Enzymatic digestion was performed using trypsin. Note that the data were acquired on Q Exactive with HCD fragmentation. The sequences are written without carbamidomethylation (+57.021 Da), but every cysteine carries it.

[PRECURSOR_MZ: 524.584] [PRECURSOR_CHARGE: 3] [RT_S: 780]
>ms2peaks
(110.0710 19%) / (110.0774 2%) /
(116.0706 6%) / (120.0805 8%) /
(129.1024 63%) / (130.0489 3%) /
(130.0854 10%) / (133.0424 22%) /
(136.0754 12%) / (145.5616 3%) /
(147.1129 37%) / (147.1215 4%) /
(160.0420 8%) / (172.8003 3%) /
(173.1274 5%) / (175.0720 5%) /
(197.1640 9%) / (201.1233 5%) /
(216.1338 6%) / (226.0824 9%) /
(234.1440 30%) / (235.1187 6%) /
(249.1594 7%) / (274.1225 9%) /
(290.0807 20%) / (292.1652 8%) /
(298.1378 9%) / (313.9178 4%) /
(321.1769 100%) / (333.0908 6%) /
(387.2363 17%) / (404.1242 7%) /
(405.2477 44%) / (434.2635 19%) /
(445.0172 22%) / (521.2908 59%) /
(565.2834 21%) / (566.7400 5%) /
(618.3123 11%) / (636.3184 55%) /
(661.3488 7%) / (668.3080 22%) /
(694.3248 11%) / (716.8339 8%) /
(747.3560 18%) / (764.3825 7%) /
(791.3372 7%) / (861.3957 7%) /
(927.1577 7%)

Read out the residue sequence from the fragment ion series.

The precursor has m/z 524.584 and charge 3+, which gives a neutral mass of 1570.730 Da.

y ions: C-terminus first, starting mass water plus a proton (19.018):
y1 147.1129: +128.0951 = K
y2 234.1440: +87.0311 = S
y3 321.1769: +87.0329 = S
y4 434.2635: +113.0866 = L/I
y5 521.2908: +87.0273 = S
y6 636.3184: +115.0276 = D
y7 764.3825: +128.0641 = Q
The gap from the last y ion to the whole peptide (MH+) is 807.35, which corresponds to a gap, not read here

b ladder as read from the N-terminus, with a proton (1.007) as the base:
b2 292.1652: +291.1579 = maybe K + Y; order not shown
b3 405.2477: +113.0825 = L/I
b4 565.2834: +160.0357 = C(+57.02)
b5 694.3248: +129.0414 = E

Between the cleavages of b 694.3248 and y 764.3825, by the precursor mass: 114.04 = N

Putting the steps together: <gap 291.1579>LCENQDSLSSK. This is not a full sequence. Each L may be isoleucine.

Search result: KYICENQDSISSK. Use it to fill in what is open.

The gap of 291.1579 is KY, calculated 291.158.
Its calculated mass is 1570.730 Da, and the precursor gives 1570.730.

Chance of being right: 99%
Fragment assignments:
m/z 129.1024: y1-18
m/z 130.0854: y1-17
m/z 133.0424: imm. C(cam)
m/z 136.0754: imm. Y
m/z 147.1129: y1
m/z 173.1274: SI-28 internal
m/z 175.0720: SS internal
m/z 201.1233: SI internal
m/z 216.1338: y2-18
m/z 234.1440: y2
m/z 274.1225: IC internal
m/z 290.0807: CE internal
m/z 292.1652: b2
m/z 321.1769: y3
m/z 387.2363: b3-18
m/z 404.1242: CEN internal
m/z 405.2477: b3
m/z 434.2635: y4
m/z 521.2908: y5
m/z 565.2834: b4
m/z 618.3123: y6-18
m/z 636.3184: y6
m/z 694.3248: b5
m/z 747.3560: y7-17
m/z 764.3825: y7
m/z 791.3372: b6-17
m/z 861.3957: y8-17